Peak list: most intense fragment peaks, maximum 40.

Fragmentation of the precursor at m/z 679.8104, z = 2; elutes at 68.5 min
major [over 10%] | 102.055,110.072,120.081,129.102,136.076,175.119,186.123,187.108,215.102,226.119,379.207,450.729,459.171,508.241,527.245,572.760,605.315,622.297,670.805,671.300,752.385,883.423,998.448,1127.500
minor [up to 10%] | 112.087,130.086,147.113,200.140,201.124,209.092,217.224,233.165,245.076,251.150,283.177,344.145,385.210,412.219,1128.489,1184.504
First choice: DVEDMFSRFGR
Est. probability: 99%
Other contenders: none in contention
Theoretical neutral mass: 1357.6085 Da
Mass error: -1.6 ppm
Intensity explained: 68%
Bond coverage: 7 of 10
Precursor neutral mass: 1357.606 Da
Order not fixed by the main ion series: F6-R8, F9-G10
Peak assignments: 102.055 = Imm-E; 112.087 = Imm-R-NH3; 120.081 = Imm-F; 175.119 = y1; 187.108 = a2; 215.102 = b2; 245.076 = internal-ED; 344.145 = b3; 379.207 = y3; 385.210 = y6²⁺; 450.729 = y7²⁺; 459.171 = b4; 508.241 = y8²⁺; 572.760 = y9²⁺; 605.315 = y5-NH3; 622.297 = y10²⁺; 670.805 = precursor-H2O²⁺; 671.300 = precursor-NH3²⁺; 752.385 = y6-NH3; 883.423 = y7-NH3; 998.448 = y8-NH3; 1184.504 = b10

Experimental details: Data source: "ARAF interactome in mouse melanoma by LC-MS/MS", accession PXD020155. organism=Mus musculus. Sample conditions: strain: NRAS-mutated mouse melanoma cells; material: cultured melanoma cells; medium: HAM F-12 with 10% fetal bovine serum; extract: anti-ARAF immunoprecipitation, on-bead tryptic digest. The protein sample was treated with trypsin for digestion. MS/MS on Q Exactive HF-X, fragmentation by HCD.